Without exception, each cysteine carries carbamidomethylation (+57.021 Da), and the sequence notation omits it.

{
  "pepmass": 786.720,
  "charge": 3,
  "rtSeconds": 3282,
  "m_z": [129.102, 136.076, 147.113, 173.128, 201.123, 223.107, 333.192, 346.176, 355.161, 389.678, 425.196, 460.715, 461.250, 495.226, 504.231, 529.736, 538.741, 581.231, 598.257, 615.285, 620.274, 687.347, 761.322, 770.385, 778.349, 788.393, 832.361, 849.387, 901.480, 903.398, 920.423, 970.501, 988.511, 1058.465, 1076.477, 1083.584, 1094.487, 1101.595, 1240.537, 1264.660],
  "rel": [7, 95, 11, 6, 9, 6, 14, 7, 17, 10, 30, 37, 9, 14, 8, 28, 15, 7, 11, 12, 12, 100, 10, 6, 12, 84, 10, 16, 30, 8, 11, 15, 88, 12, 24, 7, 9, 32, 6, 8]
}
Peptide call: [Carbamyl]-QSNNKYAASSYLSLTPEQWK
Confidence: 99%
Share of listed intensity explained: 92%; Bonds covered: 14 of 19; Stretches of unproven order: Q1-K5, P16-E17
Marked peaks: [(147.113, "y1 +K"), (333.192, "y2 +W"), (461.250, "y3 +Q"), (687.347, "y5 +PE"), (788.393, "y6 +T"), (901.480, "y7 +L"), (988.511, "y8 +S"), (1101.595, "y9 +L"), (1264.660, "y10 +Y"), (615.285, "b5"), (778.349, "b6 +Y"), (389.678, "b6^2"), (849.387, "b7 +A"), (425.196, "b7^2"), (920.423, "b8 +A"), (460.715, "b8^2"), (504.231, "b9^2 +S"), (1094.487, "b10 +S"), (129.102, "y1-H2O"), (770.385, "y6-H2O"), (970.501, "y8-H2O"), (1083.584, "y9-H2O"), (598.257, "b5-NH3"), (761.322, "b6-NH3"), (832.361, "b7-NH3"), (903.398, "b8-NH3"), (495.226, "b9-H2O^2"), (1076.477, "b10-H2O"), (538.741, "b10-H2O^2"), (620.274, "b11-H2O^2"), (173.128, "int(LS-CO)"), (201.123, "int(LS)"), (355.161, "int(PEQ)"), (136.076, "immonium Y")]

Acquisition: Sample from Homo sapiens. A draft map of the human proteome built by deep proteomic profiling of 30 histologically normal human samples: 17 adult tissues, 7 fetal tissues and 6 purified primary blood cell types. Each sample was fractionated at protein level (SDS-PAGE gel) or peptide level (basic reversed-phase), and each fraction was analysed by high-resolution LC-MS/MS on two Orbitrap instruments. Sample details: clinical group: histologically normal; time: adult; material: adrenal gland; extract: SDS-PAGE gel protein fractionation; method: gel fractionation, LTQ Orbitrap Velos; fraction: 18. Proteolysis: trypsin. Fragmented using HCD.